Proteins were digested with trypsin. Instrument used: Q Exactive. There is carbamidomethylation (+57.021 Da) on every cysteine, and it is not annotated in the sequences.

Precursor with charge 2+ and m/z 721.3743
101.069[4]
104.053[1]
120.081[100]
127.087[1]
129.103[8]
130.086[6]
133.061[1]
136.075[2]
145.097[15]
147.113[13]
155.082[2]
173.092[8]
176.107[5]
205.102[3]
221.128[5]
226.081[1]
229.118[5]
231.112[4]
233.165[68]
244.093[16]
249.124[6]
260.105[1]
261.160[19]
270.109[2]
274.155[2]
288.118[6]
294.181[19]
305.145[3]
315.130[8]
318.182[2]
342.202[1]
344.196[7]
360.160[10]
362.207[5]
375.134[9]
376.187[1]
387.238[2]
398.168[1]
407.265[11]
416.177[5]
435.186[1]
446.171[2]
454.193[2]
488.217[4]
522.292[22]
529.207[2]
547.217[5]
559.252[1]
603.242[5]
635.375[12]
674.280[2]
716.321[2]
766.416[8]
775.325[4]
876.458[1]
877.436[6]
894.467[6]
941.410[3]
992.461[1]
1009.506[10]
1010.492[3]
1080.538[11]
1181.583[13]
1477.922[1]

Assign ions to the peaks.
147.113 = y1 | 294.181 = y2 | 407.265 = y3 | 522.292 = y4 | 635.375 = y5 | 766.416 = y6 | 894.467 = y7 | 1009.506 = y8 | 1080.538 = y9 | 1181.583 = y10 | 261.160 = b2 | 362.207 = b3 | 129.103 = y1-H2O | 130.086 = y1-NH3 | 876.458 = y7-H2O | 344.196 = b3-H2O | 233.165 = a2 | 145.097 = int. TA-CO | 155.082 = int. TA-H2O | 173.092 = int. TA | 221.128 = int. FT-CO | 229.118 = int. ID | 231.112 = int. FT-H2O | 244.093 = int. DQ | 249.124 = int. FT | 260.105 = int. QM | 270.109 = int. TAD-H2O | 288.118 = int. TAD | 315.130 = int. ADQ | 342.202 = int. IDL | 360.160 = int. MID | 375.134 = int. DQM | 376.187 = int. DLF | 416.177 = int. TADQ | 435.186 = int. FTAD | 446.171 = int. ADQM | 488.217 = int. DQMI | 101.069 = Q immonium | 104.053 = M immonium | 120.081 = F immonium

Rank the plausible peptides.
* LFTADQMIDLFK (prob. 99%)

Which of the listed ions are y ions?
y1, y2, y3, y4, y5, y6, y7, y8, y9 and y10.

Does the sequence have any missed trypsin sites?
Missed sites: 0.

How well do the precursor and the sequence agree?
By calculation the m/z is 721.3734, which means an error of +1.2 ppm.

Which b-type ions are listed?
b2 and b3.